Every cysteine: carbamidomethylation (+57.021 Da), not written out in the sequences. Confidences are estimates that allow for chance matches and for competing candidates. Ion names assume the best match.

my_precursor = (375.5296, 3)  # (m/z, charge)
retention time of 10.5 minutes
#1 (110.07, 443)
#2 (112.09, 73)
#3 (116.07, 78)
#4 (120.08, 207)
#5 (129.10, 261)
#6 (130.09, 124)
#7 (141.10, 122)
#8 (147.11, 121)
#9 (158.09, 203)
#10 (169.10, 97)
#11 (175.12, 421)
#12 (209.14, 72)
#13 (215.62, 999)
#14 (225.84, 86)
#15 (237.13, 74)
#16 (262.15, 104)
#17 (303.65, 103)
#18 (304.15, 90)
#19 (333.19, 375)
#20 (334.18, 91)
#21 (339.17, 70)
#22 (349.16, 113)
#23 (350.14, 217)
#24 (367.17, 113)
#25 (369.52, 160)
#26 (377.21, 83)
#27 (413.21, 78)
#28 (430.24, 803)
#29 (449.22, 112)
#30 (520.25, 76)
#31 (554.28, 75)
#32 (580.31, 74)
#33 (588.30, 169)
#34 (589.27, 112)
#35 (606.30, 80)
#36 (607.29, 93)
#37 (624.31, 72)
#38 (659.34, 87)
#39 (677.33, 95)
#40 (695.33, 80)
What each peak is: 110.07 Imm-H | 112.09 Imm-R-NH3 | 141.10 int AP-CO | 158.09 y1-NH3 | 169.10 int AP | 175.12 y1 | 209.14 int HV-CO | 215.62 y4++ | 237.13 int HV | 262.15 y2 | 303.65 b6-H2O++ | 304.15 b6-NH3++ | 333.19 y3 | 339.17 a3 | 349.16 b3-H2O | 350.14 b3-NH3 | 367.17 b3 | 369.52 p-H2O+++ | 413.21 y4-NH3 | 430.24 y4 | 449.22 b4-NH3 | 520.25 b5-NH3 | 588.30 y6 | 606.30 b6-H2O | 607.29 b6-NH3 | 624.31 b6 | 659.34 y7 | 677.33 b7-H2O
Sequence: QTHVASAPASR
Confidence in the match: 99%
Alternative assignments: none
Mass error: -5.7 ppm; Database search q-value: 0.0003; Source protein: AT-rich interactive domain-containing protein 2 (ARID2, Q68CP9); Protein's organism: Homo sapiens; Cleavage: one end was not made by the enzyme

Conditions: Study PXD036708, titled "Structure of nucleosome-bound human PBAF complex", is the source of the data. The sample is from Homo sapiens. Recorded for this sample: strain: Expi293F; material: purified recombinant PBAF complex bound to acetylated nucleosome; treatment: DSS cross-linking with ADP-BeF3. For digestion, trypsin was used. Measured on Q Exactive (HCD).